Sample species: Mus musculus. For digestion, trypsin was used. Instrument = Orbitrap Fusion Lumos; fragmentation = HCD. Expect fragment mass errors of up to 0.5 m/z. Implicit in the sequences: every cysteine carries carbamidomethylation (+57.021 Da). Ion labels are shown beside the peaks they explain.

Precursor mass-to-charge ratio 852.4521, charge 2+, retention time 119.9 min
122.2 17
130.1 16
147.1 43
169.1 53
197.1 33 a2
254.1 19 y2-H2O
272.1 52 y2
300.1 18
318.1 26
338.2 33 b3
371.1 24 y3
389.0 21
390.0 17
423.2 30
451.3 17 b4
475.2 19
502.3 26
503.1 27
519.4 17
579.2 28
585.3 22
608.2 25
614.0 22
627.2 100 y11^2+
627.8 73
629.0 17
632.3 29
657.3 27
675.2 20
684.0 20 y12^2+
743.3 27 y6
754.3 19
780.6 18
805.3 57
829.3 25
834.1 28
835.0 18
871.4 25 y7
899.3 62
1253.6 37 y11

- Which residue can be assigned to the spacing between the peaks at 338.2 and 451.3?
  The observed gap, 113.1, agrees with the residue mass of leucine or isoleucine (L/I), 113.1.

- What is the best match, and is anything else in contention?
  [Gln->pyro-Glu]-QLLIPVGEQNEEVPR [0.99]

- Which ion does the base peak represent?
  The peak at m/z 627.2 is the ion y11^2+, which here means the last 11 residues (PVGEQNEEVPR), charge 2+.

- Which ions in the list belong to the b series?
  b3 and b4.